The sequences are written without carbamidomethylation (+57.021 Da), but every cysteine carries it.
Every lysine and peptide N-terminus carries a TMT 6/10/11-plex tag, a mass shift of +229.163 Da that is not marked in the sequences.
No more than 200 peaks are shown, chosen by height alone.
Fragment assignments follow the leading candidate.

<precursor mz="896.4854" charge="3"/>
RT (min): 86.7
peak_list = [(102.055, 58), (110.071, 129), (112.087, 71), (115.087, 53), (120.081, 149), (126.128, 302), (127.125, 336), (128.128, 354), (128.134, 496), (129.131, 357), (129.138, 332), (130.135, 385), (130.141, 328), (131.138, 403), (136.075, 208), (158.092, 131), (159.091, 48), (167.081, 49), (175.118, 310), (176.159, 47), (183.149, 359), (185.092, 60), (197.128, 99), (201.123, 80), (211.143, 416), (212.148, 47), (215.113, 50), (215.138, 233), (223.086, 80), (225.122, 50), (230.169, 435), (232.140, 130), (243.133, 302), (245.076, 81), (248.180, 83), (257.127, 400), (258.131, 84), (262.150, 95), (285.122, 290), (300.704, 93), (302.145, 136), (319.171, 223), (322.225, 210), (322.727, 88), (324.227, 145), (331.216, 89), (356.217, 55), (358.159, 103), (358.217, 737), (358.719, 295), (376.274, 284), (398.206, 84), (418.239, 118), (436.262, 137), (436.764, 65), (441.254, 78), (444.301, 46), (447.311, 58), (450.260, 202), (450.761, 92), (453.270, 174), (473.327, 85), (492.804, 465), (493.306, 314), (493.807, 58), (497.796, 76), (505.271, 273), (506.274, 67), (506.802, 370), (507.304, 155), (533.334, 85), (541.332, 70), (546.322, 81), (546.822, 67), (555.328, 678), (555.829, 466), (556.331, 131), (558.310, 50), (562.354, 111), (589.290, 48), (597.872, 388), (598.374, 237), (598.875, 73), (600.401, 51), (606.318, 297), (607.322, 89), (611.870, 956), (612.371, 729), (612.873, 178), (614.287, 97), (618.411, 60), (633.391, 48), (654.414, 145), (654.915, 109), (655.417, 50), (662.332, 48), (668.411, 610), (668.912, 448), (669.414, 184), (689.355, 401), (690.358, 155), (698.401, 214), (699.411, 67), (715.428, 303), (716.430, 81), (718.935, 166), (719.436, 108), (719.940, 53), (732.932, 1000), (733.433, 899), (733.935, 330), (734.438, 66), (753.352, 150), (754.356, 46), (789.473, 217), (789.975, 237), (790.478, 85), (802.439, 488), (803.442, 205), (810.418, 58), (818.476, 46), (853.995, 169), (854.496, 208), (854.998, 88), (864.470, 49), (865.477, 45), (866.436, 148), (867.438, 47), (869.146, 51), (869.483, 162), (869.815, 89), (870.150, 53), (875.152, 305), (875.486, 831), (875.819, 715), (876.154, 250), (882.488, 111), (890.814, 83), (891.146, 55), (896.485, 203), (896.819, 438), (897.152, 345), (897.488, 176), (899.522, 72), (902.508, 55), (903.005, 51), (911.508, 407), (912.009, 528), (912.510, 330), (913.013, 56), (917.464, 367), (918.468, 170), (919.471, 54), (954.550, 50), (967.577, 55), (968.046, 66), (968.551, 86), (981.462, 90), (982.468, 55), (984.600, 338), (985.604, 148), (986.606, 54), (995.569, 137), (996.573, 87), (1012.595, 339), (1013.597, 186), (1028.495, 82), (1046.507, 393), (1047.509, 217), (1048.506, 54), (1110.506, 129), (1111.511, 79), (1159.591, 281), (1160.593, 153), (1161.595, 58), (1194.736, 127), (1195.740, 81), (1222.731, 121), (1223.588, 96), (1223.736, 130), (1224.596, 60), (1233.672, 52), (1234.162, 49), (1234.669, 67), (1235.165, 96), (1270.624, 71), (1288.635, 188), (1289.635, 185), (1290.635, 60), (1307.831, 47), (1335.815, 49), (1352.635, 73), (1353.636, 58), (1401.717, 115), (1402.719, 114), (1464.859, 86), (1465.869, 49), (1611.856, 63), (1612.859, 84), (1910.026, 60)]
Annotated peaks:
m/z 102.055: immonium E
m/z 112.087: immonium R-NH3
m/z 126.128: tag reporter
m/z 127.125: tag reporter
m/z 128.128: tag reporter
m/z 128.134: tag reporter
m/z 129.131: tag reporter
m/z 129.138: tag reporter
m/z 130.135: tag reporter
m/z 130.141: tag reporter
m/z 131.138: tag reporter
m/z 158.092: y1-NH3
m/z 167.081: internal PS-H2O
m/z 175.118: y1
m/z 183.149: internal LP-CO
m/z 185.092: internal PS
m/z 201.123: internal SL
m/z 211.143: internal LP
m/z 212.148: internal LP 13C
m/z 215.113: y2-NH3
m/z 215.138: internal LE-CO
m/z 225.122: internal LE-H2O
m/z 230.169: tag ion
m/z 232.140: y2
m/z 243.133: internal LE
m/z 245.076: internal Q(deam)D
m/z 300.704: b3^2+
m/z 302.145: y3-NH3
m/z 319.171: y3
m/z 324.227: internal LPL
m/z 331.216: b1
m/z 356.217: internal LLE
m/z 358.159: internal LQ(deam)D
m/z 358.217: b4^2+
m/z 358.719: b4^2+ 13C
m/z 418.239: y4
m/z 441.254: b6-H2O^2+
m/z 444.301: b2
m/z 450.260: b6^2+
m/z 450.761: b6^2+ 13C
m/z 453.270: internal PLLE
m/z 497.796: b7-H2O^2+
m/z 505.271: y5
m/z 506.274: y5 13C
m/z 506.802: b7^2+
m/z 507.304: b7^2+ 13C
m/z 546.322: b8-H2O^2+
m/z 546.822: b8-H2O^2+ 13C
m/z 555.328: b8^2+
m/z 555.829: b8^2+ 13C
m/z 556.331: b8^2+ 13C2
m/z 589.290: y6-NH3
m/z 600.401: b3
m/z 606.318: y6
m/z 607.322: y6 13C
m/z 611.870: b9^2+
m/z 612.371: b9^2+ 13C
m/z 612.873: b9^2+ 13C2
m/z 668.411: b10^2+
m/z 668.912: b10^2+ 13C
m/z 669.414: b10^2+ 13C2
m/z 689.355: y7-CH4SO
m/z 690.358: y7-CH4SO 13C
m/z 698.401: b4-NH3
m/z 715.428: b4
m/z 716.430: b4 13C
m/z 732.932: b11^2+
m/z 733.433: b11^2+ 13C
m/z 733.935: b11^2+ 13C2
m/z 734.438: b11^2+ 13C3
m/z 753.352: y7
m/z 754.356: y7 13C
m/z 789.473: b12^2+
m/z 789.975: b12^2+ 13C
m/z 790.478: b12^2+ 13C2
m/z 802.439: y8-CH4SO
m/z 803.442: y8-CH4SO 13C
m/z 853.995: b13^2+
m/z 854.496: b13^2+ 13C
m/z 854.998: b13^2+ 13C2
m/z 866.436: y8
m/z 867.438: y8 13C
m/z 875.152: prec-CH4SO^3+
m/z 875.486: prec-CH4SO^3+ 13C
m/z 875.819: prec-CH4SO^3+ 13C2
m/z 876.154: prec-CH4SO^3+ 13C3
m/z 882.488: b6-NH3
m/z 890.814: prec-NH3^3+
m/z 891.146: prec-NH3^3+ 13C
m/z 896.485: prec^3+
m/z 896.819: prec^3+ 13C
m/z 897.152: prec^3+ 13C2
m/z 897.488: prec^3+ 13C3
m/z 902.508: b14-H2O^2+
m/z 903.005: b14-H2O^2+ 13C
m/z 911.508: b14^2+
m/z 912.009: b14^2+ 13C
m/z 912.510: b14^2+ 13C2
m/z 913.013: b14^2+ 13C3
m/z 917.464: y9-CH4SO
m/z 918.468: y9-CH4SO 13C
m/z 919.471: y9-CH4SO 13C2
m/z 968.046: b15^2+
m/z 968.551: b15^2+ 13C
m/z 981.462: y9
m/z 982.468: y9 13C
m/z 984.600: a7
m/z 985.604: a7 13C
m/z 986.606: a7 13C2
m/z 995.569: b7-NH3
m/z 996.573: b7-NH3 13C
m/z 1012.595: b7
m/z 1013.597: b7 13C
m/z 1046.507: y10-CH4SO
m/z 1047.509: y10-CH4SO 13C
m/z 1048.506: y10-CH4SO 13C2
m/z 1110.506: y10
m/z 1111.511: y10 13C
m/z 1159.591: y11-CH4SO
m/z 1160.593: y11-CH4SO 13C
m/z 1161.595: y11-CH4SO 13C2
m/z 1194.736: a9
m/z 1195.740: a9 13C
m/z 1222.731: b9
m/z 1223.588: y11
m/z 1223.736: b9 13C
m/z 1224.596: y11 13C
m/z 1288.635: y12-CH4SO
m/z 1289.635: y12-CH4SO 13C
m/z 1290.635: y12-CH4SO 13C2
m/z 1335.815: b10
m/z 1352.635: y12
m/z 1353.636: y12 13C
m/z 1401.717: y13-CH4SO
m/z 1402.719: y13-CH4SO 13C
m/z 1464.859: b11
m/z 1465.869: b11 13C
m/z 1611.856: y15-CH4SO
m/z 1612.859: y15-CH4SO 13C
Best candidate: TLRDPSLPLLELQ(deam)DIM(ox)TSVSGR
Probability: 99%
Chemical formula: C113[13C]4H200N29[15N]O39S
Monoisotopic mass: 2686.4414 Da
Mass error: -2.6 ppm
Intensity explained: 82%
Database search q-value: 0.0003
Protein: Acetyl-CoA carboxylase 1 (Acaca, Q5SWU9)
Location: 887-908
Taxon: Mus musculus
Precursor neutral mass: 2686.434 Da
Stretches of unproven order: P5-S6

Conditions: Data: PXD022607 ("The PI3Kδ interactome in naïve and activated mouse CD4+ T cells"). The sample under study is from Mus musculus. Affinity purification of biotin-tagged PI3K p110δ from primary mouse CD4+ T cells, compared with control purifications from BirA-only mice, identifies the p110δ interactome. Purifications from unstimulated and TCR-stimulated cells were compared, and the interactome of naïve CD4+ T cells was compared with that of IL-2-expanded T cell blasts. Three independent experiments were TMT10plex-labelled and pooled. Sample details: material: CD4+ T cell blasts; extract: streptavidin affinity purification; mixed: p110δ-AviTag vs control pull-down, unstimulated vs TCR-stimulated. Proteins were cut into peptides with trypsin. Instrument = Q Exactive Plus; fragmentation = HCD.